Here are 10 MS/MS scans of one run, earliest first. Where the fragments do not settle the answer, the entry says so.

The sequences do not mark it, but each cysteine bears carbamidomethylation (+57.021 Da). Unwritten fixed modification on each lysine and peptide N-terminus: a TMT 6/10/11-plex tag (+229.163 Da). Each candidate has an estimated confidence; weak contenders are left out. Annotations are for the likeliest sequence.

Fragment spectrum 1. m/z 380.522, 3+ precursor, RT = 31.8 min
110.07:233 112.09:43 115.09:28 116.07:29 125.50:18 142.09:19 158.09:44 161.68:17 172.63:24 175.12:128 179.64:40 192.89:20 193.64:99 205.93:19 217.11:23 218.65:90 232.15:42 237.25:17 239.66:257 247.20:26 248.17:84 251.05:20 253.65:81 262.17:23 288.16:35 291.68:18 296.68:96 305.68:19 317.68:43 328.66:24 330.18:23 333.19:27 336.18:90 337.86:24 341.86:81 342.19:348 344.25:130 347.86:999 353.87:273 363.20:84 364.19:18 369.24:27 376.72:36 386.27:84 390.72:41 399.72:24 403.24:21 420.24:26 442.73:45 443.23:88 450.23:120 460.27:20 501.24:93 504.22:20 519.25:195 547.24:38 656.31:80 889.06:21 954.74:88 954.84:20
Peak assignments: 175.12 is y1+ +R, 363.20 is y3+ +TS, 450.23 is y4+ +S, 386.27 is b1+ +R, 193.64 is b1++, 262.17 is b2++ +H, 158.09 is y1-NH3+, 217.11 is y4-NH3++, 519.25 is y5-H3PO4+, 656.31 is y6-H3PO4+, 328.66 is y6-H3PO4++, 253.65 is b2-NH3++, 296.68 is b3-H3PO4++, 390.72 is b5-H3PO4++, 347.86 is precursor-H3PO4+++, 110.07 is immonium H, 112.09 is immonium R-NH3
ID: RHS[Phospho]STSR, probability 55%
Precursor neutral mass: 1138.544 Da

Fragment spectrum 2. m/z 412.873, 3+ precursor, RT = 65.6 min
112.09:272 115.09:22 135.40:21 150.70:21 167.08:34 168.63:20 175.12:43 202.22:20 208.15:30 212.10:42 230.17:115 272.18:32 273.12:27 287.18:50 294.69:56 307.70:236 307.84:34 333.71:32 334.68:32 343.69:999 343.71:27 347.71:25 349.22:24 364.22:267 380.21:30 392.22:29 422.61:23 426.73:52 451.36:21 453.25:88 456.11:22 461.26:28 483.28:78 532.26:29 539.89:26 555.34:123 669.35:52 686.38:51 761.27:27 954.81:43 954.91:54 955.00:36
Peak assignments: no assignments
ID: none found
Precursor neutral mass: 1235.597 Da

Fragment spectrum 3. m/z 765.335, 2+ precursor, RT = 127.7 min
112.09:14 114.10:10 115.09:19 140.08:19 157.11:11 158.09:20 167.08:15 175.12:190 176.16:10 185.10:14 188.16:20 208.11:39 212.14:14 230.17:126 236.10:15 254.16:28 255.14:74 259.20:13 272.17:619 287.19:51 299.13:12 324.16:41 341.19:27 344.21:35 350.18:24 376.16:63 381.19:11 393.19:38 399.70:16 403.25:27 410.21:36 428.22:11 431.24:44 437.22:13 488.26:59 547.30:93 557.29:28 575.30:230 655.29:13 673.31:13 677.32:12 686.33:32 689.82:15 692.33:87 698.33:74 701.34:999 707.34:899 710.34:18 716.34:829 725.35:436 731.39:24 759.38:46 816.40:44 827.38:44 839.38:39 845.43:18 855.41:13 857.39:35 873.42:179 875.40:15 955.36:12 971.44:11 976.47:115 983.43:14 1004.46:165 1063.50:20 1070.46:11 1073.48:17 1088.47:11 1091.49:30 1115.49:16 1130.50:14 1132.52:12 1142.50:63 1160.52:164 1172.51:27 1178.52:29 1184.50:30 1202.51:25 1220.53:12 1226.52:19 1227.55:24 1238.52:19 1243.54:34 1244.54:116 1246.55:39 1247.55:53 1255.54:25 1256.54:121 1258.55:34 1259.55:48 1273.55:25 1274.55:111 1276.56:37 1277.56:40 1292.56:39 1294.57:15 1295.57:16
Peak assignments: 175.12 is y1+ +R, 272.17 is y2+ +P, 955.36 is y9+, 287.19 is b1+ +G, 344.21 is b2+ +G, 431.24 is b3+ +S, 488.26 is b4+ +G, 575.30 is b5+ +S, 759.38 is b7+ +PS, 816.40 is b8+ +G, 873.42 is b9+ +G, 1004.46 is b10+ +M, 1091.49 is b11+ +S, 157.11 is y1-H2O+, 158.09 is y1-NH3+, 254.16 is y2-H2O+, 255.14 is y2-NH3+, 341.19 is y3-H3PO4+, 428.22 is y4-H3PO4+, 673.31 is y7-H3PO4+, 857.39 is y9-H3PO4+, 1088.47 is y12-H3PO4+, 557.29 is b5-H2O+, 855.41 is b9-H2O+, 1073.48 is b11-H2O+, 1160.52 is b12-H3PO4+, 259.20 is a1+, 403.25 is a3+, 547.30 is a5+, 731.39 is a7+, 845.43 is a9+, 976.47 is a10+, 1063.50 is a11+, 716.34 is precursor-H3PO4++, 299.13 is int(PSGG), 112.09 is immonium R-NH3, 230.17 is cleaved tag
ID: GGSGSPSGGMSS[Phospho]PR, probability 99%
Elemental formula: C54[13C]4H98N18[15N]O25PS; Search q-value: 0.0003; Precursor neutral mass: 1528.655 Da

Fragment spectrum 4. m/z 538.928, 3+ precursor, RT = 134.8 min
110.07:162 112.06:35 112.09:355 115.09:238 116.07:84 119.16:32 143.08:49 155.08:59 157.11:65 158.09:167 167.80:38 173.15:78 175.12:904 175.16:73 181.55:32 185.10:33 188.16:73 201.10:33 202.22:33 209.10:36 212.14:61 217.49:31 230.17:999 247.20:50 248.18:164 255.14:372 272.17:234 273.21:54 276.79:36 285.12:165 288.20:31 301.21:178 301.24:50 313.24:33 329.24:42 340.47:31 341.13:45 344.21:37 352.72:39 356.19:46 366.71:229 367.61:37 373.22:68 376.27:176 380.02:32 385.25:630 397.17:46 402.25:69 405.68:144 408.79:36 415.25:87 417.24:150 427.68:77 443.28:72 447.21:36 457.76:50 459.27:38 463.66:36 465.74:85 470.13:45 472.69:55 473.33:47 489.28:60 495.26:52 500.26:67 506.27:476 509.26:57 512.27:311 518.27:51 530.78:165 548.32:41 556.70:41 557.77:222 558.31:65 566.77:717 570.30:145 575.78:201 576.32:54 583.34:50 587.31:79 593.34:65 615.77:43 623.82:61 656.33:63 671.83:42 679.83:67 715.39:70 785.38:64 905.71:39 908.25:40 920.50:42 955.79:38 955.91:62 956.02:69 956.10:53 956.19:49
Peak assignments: 175.12 is y1+ +R, 272.17 is y2+ +P, 385.25 is y3+ +L, 587.31 is y5+ +SD, 301.21 is b1+ +A, 402.25 is b2+ +T, 489.28 is b3+ +S, 576.32 is b4+ +S, 366.71 is b5++ +R, 157.11 is y1-H2O+, 158.09 is y1-NH3+, 255.14 is y2-NH3+, 656.33 is y6-H3PO4+, 785.38 is y7-H3PO4+, 558.31 is b4-H2O+, 715.39 is b5-NH3+, 465.74 is b7-H3PO4++, 509.26 is b8-H3PO4++, 566.77 is b9-H3PO4++, 273.21 is a1+, 548.32 is a4+, 506.27 is precursor-H3PO4+++, 112.09 is immonium R-NH3, 230.17 is cleaved tag
ID: ATSSRES[Phospho]SDLPR, probability 98%
Elemental formula: C59[13C]4H109N19[15N]O27P; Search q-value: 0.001; Precursor neutral mass: 1613.762 Da

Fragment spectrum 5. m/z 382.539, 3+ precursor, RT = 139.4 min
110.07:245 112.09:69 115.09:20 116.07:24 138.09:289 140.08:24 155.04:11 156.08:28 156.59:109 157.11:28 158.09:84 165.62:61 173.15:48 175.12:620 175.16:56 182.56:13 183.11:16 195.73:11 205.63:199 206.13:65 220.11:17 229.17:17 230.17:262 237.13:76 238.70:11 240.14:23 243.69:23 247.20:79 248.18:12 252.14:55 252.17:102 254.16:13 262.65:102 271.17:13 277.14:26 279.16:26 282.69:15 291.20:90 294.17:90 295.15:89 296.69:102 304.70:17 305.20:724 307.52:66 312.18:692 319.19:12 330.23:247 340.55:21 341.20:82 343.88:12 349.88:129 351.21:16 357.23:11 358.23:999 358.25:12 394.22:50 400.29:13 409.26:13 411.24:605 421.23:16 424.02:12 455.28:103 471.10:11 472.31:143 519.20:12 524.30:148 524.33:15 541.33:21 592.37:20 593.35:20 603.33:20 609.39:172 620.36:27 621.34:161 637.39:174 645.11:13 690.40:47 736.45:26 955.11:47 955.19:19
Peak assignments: 175.12 is y1+ +R, 312.18 is y2+ +H, 156.59 is y2++, 411.24 is y3+ +V, 206.13 is y3++, 524.33 is y4+ +I, 358.23 is b1+ +Q, 455.28 is b2+ +P, 157.11 is y1-H2O+, 158.09 is y1-NH3+, 294.17 is y2-H2O+, 295.15 is y2-NH3+, 394.22 is y3-NH3+, 593.35 is y5-H3PO4+, 690.40 is y6-H3PO4+, 524.30 is b3-H3PO4+, 637.39 is b4-H3PO4+, 736.45 is b5-H3PO4+, 330.23 is a1+, 349.88 is precursor-H3PO4+++, 237.13 is int(VH), 110.07 is immonium H, 112.09 is immonium R-NH3, 230.17 is cleaved tag
ID: QPS[Phospho]IVHR, probability 95%
Elemental formula: C44[13C]4H82N14[15N]O15P; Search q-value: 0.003; Precursor neutral mass: 1144.595 Da

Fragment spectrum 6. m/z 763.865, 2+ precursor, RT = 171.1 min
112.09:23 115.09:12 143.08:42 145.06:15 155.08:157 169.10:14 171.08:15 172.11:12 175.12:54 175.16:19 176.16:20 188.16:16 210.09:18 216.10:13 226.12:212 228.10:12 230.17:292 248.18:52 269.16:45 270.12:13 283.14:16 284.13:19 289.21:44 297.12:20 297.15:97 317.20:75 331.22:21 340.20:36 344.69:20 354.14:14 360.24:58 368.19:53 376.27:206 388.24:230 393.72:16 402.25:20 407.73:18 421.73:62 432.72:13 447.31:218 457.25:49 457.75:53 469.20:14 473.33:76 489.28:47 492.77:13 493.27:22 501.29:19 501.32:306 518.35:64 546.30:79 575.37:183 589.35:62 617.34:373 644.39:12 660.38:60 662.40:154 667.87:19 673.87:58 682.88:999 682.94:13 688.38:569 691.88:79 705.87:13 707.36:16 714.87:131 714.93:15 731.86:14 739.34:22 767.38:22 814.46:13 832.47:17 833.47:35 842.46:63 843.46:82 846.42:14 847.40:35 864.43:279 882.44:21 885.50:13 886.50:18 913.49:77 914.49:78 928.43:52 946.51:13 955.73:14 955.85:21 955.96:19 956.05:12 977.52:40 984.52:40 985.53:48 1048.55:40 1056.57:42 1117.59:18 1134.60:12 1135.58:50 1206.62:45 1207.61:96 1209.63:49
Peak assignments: 175.12 is y1+ +R, 317.20 is b1+ +S, 388.24 is b2+ +A, 501.32 is b3+ +L, 842.46 is b6+ +PPM[Oxidation], 913.49 is b7+ +A, 928.43 is y10-H3PO4+, 289.21 is a1+, 360.24 is a2+, 473.33 is a3+, 885.50 is a7+, 714.87 is precursor-H3PO4++, 731.86 is precursor-CH4SO++, 112.09 is immonium R-NH3, 230.17 is cleaved tag, 914.49 is b7+ isotope
ID: SALPPM[Oxidation]ASGAGS[Phospho]R, probability 55% or SALPPM[Oxidation]AS[Phospho]GAGSR, probability 45%
The doubt is over which residue is modified.
Precursor neutral mass: 1525.715 Da

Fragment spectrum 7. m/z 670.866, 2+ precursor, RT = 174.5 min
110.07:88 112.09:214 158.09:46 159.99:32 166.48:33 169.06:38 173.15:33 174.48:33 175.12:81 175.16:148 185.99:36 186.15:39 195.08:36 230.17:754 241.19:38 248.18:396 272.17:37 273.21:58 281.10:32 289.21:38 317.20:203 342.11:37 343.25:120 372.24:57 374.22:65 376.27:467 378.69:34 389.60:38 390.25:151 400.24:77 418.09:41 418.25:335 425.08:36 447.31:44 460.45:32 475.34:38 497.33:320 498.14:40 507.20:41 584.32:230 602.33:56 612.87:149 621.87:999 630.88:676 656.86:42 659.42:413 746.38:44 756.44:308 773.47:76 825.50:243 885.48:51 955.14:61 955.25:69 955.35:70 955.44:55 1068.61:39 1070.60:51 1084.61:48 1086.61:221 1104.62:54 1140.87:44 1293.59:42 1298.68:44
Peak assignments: 376.27 is y1+ +K, 475.34 is y2+ +V, 659.42 is y4+ +PS, 317.20 is b1+ +S, 418.25 is b2+ +T, 825.50 is y6-H3PO4+, 400.24 is b2-H2O+, 584.32 is b4-H3PO4+, 289.21 is a1+, 390.25 is a2+, 621.87 is precursor-H3PO4++, 230.17 is cleaved tag
ID: STPS[Phospho]PSVK, probability 75%
Precursor neutral mass: 1339.717 Da

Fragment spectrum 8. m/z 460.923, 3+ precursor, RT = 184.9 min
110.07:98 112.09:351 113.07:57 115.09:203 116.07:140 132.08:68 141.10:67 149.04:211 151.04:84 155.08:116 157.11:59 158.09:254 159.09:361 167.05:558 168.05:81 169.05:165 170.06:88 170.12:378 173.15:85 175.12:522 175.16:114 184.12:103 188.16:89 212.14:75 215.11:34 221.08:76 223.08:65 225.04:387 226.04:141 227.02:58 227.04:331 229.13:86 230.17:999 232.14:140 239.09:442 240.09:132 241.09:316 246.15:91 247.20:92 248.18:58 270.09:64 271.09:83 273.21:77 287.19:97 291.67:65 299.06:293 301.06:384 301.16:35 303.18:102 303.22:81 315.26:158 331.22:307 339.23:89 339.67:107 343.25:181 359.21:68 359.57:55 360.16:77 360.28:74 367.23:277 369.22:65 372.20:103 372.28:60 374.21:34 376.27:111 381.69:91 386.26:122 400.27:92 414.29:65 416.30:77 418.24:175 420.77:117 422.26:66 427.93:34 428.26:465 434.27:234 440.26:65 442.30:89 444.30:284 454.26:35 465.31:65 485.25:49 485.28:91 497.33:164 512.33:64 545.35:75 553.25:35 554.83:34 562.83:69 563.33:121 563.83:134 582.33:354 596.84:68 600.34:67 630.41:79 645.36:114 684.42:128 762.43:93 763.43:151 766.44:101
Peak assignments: 175.12 is y1+ +R, 232.14 is y2+ +G, 303.18 is y3+ +A, 331.22 is b1+ +T, 444.30 is b2+ +L, 545.35 is b3+ +T, 157.11 is y1-H2O+, 158.09 is y1-NH3+, 215.11 is y2-NH3+, 372.20 is y4-H3PO4+, 485.28 is y5-H3PO4+, 582.33 is y6-H3PO4+, 291.67 is y6-H3PO4++, 684.42 is b4-NH3+, 554.83 is b9-H3PO4++, 303.22 is a1+, 416.30 is a2+, 428.26 is precursor-H3PO4+++, 112.09 is immonium R-NH3, 230.17 is cleaved tag
ID: TLTRPLS[Phospho]AGR, probability 99%
Elemental formula: C53[13C]4H103N17[15N]O19P; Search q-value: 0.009; Precursor neutral mass: 1379.747 Da

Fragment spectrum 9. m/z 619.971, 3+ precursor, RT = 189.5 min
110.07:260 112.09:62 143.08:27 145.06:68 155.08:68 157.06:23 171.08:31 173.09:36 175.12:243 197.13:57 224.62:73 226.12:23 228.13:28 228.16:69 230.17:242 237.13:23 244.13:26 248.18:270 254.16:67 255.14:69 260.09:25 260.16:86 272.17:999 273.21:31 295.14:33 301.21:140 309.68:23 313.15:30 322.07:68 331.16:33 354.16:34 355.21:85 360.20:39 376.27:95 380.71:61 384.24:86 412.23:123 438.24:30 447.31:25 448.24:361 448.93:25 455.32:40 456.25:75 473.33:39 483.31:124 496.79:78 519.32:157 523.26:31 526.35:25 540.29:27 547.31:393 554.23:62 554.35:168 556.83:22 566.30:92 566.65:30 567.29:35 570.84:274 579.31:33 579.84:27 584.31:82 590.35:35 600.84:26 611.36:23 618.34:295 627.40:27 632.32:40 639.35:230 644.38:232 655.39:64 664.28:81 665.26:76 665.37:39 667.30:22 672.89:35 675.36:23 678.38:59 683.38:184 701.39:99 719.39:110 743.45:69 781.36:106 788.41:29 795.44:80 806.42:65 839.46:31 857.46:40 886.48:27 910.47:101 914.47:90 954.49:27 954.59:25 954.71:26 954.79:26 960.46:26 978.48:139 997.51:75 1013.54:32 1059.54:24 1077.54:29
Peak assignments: 175.12 is y1+ +R, 272.17 is y2+ +P, 554.23 is y4+ +TT[Phospho], 781.36 is y6+ +VQ, 301.21 is b1+ +A, 448.24 is b2+ +M[Oxidation], 547.31 is b3+ +V, 618.34 is b4+ +A, 719.39 is b5+ +T, 806.42 is b6+ +S, 978.48 is b8+ +DG, 1077.54 is b9+ +V, 254.16 is y2-H2O+, 255.14 is y2-NH3+, 355.21 is y3-H3PO4+, 456.25 is y4-H3PO4+, 584.31 is y5-H3PO4+, 664.28 is y5-H2O+, 665.26 is y5-NH3+, 683.38 is y6-H3PO4+, 954.49 is y9-H3PO4+, 384.24 is b2-CH4SO+, 483.31 is b3-CH4SO+, 554.35 is b4-CH4SO+, 655.39 is b5-CH4SO+, 701.39 is b5-H2O+, 788.41 is b6-H2O+, 914.47 is b8-CH4SO+, 960.46 is b8-H2O+, 1013.54 is b9-CH4SO+, 1059.54 is b9-H2O+, 273.21 is a1+, 519.32 is a3+, 590.35 is a4+, 155.08 is int(AT-H2O), 173.09 is int(AT), 228.13 is int(VQ), 260.09 is int(SDG), 112.09 is immonium R-NH3, 230.17 is cleaved tag
ID: AM[Oxidation]VATSDGVVQTT[Phospho]PR, probability 99%
Elemental formula: C71[13C]4H130N20[15N]O29PS; Precursor neutral mass: 1856.891 Da

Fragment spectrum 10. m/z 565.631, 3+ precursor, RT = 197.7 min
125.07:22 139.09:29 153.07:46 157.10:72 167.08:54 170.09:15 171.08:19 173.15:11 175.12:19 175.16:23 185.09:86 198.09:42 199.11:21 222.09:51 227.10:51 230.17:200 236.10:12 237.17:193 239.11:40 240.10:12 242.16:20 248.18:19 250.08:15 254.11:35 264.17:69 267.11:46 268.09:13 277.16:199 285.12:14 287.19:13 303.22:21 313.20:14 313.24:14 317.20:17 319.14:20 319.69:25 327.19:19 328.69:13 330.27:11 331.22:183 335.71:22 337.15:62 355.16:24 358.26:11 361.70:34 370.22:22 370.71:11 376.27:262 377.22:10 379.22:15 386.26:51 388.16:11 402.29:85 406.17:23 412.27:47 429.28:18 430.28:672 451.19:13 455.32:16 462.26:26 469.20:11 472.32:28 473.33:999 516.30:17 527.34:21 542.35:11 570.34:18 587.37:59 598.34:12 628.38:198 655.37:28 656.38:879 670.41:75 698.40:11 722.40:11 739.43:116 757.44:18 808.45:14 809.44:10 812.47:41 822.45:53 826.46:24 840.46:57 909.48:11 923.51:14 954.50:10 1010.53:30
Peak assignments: 376.27 is y1+ +K, 473.33 is y2+ +P, 237.17 is y2++, 587.37 is y3+ +N, 331.22 is b1+ +T, 430.28 is b2+ +V, 527.34 is b3+ +P, 656.38 is b4+ +E, 840.46 is b6+ +PS, 358.26 is y1-H2O+, 455.32 is y2-H2O+, 570.34 is y3-NH3+, 670.41 is y4-H3PO4+, 335.71 is y4-H3PO4++, 757.44 is y5-H3PO4+, 379.22 is y5-H3PO4++, 412.27 is b2-H2O+, 822.45 is b6-H2O+, 909.48 is b7-H2O+, 1010.53 is b8-H3PO4+, 303.22 is a1+, 402.29 is a2+, 628.38 is a4+, 812.47 is a6+, 157.10 is int(PS-CO), 167.08 is int(PS-H2O), 185.09 is int(PS), 199.11 is int(PE-CO), 227.10 is int(PE), 230.17 is cleaved tag
ID: TVPEPSST[Phospho]NPK, probability 95%
Elemental formula: C65[13C]8H122N15[15N]2O26P; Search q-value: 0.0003; Precursor neutral mass: 1693.871 Da

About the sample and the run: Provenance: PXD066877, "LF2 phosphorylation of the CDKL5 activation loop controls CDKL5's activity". The analysed material came from Chlamydomonas reinhardtii. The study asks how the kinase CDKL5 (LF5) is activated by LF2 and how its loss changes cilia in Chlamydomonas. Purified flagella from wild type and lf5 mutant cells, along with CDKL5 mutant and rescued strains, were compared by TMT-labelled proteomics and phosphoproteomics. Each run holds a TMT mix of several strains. Sample details: method: TMT 6-plex, Q Exactive Plus. Digest: trypsin. Fragmentation type: HCD.